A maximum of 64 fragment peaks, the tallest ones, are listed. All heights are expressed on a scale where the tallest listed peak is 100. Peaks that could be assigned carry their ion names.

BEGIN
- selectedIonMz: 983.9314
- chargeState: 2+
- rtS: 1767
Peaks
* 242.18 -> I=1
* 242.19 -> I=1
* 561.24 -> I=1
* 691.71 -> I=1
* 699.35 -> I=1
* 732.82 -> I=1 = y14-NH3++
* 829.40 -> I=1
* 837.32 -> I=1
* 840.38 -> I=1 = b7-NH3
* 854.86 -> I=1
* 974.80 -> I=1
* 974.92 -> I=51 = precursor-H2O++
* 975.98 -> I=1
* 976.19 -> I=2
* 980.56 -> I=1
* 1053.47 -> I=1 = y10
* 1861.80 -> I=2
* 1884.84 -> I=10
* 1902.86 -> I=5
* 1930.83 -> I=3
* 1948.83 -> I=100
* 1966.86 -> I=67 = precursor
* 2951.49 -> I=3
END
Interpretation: QPIM[+15.9949]SHFGGEGC[+57.0215]STDSIK (toss-up, 60%)

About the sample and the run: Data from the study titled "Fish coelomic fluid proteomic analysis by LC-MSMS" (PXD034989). The protease here was trypsin. MS instrument: timsTOF Pro.